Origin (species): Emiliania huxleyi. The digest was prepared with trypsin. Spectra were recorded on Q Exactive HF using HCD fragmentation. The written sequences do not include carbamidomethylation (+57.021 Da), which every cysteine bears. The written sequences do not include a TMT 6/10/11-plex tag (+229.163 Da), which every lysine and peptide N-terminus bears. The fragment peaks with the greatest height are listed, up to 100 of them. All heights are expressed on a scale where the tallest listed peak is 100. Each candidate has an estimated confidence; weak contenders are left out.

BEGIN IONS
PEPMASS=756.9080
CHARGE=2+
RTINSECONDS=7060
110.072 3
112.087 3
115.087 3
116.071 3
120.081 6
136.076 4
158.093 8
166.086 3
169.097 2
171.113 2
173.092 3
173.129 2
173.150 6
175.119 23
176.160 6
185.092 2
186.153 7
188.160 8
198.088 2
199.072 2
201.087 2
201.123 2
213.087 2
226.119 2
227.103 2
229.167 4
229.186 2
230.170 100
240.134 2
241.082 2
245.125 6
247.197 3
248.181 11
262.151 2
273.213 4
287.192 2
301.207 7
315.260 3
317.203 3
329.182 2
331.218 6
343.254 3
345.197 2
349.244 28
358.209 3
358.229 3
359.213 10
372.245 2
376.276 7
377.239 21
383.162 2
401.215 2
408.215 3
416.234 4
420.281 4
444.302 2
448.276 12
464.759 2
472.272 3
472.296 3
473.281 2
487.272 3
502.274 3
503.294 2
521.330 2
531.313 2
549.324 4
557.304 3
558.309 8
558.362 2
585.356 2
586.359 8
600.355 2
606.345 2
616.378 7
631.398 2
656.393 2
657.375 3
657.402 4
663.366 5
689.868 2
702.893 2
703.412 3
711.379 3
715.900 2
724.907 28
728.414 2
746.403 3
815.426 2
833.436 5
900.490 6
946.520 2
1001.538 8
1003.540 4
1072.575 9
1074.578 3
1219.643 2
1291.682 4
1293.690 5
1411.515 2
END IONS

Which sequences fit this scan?
FATGGM(+15.99)SLGALSR - 0.99

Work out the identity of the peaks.
imm. R-NH3 at 112.087; imm. F at 120.081; y1-NH3 at 158.093; y1 at 175.119; whole tag at 230.170; y2-NH3 at 245.125; y2 at 262.151; int(SLGA) at 329.182; a1 at 349.244; y3-NH3 at 358.209; b1 at 377.239; a2 at 420.281; b2 at 448.276; y5 at 503.294; a3 at 521.330; b3-H2O at 531.313; b3 at 549.324; b4 at 606.345; y6 at 616.378; b5 at 663.366; y7 at 703.412; parent-CH4SO(2+) at 724.907; b6-CH4SO at 746.403; b7-CH4SO at 833.436; y10-CH4SO at 900.490; b8-CH4SO at 946.520; y11-CH4SO at 1001.538; b9-CH4SO at 1003.540; y12-CH4SO at 1072.575; b10-CH4SO at 1074.578

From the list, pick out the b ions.
b1, b2, b3, b4 and b5.

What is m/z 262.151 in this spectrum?
m/z 262.151 is labelled y2, which refers to the last 2 residues (SR), charge 1+.

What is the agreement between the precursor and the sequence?
Theory gives m/z 756.9057; the error is then +3.0 ppm.

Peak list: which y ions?
y1, y2, y5, y6 and y7.